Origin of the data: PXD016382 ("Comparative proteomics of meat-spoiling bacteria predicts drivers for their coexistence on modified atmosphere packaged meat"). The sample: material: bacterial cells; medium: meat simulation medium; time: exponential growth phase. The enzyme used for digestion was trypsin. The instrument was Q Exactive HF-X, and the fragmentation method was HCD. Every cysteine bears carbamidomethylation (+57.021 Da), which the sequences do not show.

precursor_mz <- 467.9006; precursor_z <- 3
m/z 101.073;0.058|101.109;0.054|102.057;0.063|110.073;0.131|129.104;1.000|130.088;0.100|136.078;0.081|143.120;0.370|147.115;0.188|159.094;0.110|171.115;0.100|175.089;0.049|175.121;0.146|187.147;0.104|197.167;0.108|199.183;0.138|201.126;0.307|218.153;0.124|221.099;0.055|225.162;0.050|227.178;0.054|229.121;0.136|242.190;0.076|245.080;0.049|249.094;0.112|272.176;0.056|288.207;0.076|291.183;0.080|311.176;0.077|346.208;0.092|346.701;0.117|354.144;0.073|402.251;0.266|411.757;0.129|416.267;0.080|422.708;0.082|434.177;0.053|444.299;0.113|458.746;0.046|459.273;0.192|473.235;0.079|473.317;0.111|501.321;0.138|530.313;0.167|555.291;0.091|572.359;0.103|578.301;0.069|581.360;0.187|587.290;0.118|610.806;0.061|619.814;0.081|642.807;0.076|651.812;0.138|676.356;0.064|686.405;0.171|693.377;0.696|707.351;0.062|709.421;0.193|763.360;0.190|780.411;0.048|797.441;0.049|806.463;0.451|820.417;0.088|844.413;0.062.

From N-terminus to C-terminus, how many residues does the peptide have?
Length: 13 residues.

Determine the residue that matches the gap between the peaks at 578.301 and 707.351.
The gap comes to 129.050. The residue that fits is glutamate (E), residue mass 129.043.

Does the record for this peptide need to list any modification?
Yes, report oxidation on M9.

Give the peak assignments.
{"147.12": "y1+", "218.15": "y2+", "578.30": "y6+", "707.35": "y7+", "844.41": "y8+", "422.71": "y8++", "473.24": "y9++", "587.29": "y11++", "651.81": "y12++", "229.12": "b2+", "129.10": "y1-H2O+", "130.09": "y1-NH3+", "780.41": "y8-CH4SO+", "555.29": "y11-CH4SO++", "619.81": "y12-CH4SO++", "642.81": "y12-H2O++", "201.13": "a2+", "101.11": "imm. K", "102.06": "imm. E", "110.07": "imm. H"}

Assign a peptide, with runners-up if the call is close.
VEDLTHEGM(+15.99)GVAK, 0.99
Likely interfering peptide: M(+15.99)TNAVGLGR, 2+, precursor 467.75. Ions: y1+ 175.12, b2+ 249.09, y4+ 402.25, b4+ 434.18, y5+ 501.32, y6+ 572.36, y7+ 686.41